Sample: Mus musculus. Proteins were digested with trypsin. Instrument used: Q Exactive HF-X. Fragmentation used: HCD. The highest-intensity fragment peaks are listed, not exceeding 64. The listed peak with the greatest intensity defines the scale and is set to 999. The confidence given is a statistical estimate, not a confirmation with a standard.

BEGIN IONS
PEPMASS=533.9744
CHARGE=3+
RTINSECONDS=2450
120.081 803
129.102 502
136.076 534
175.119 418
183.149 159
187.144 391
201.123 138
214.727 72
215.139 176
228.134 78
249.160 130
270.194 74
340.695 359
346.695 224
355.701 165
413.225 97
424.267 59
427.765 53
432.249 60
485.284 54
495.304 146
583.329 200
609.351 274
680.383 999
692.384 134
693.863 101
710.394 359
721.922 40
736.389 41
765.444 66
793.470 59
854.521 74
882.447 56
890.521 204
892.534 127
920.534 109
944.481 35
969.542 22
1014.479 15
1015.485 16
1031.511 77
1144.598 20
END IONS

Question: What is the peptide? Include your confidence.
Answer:
  RLPGANTPLPGLTHR [99%]

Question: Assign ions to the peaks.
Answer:
680.383  y6+
175.119  y1+
187.144  LT-CO internal
710.394  b7+
340.695  y6++
609.351  b6+
346.695  b7-H2O++
890.521  y8+
583.329  y5+
215.139  LT internal
355.701  b7++
495.304  b5+
692.384  b7-H2O+
892.534  a9+
920.534  b9+
413.225  y3+
270.194  b2+
793.470  y7+
424.267  b4+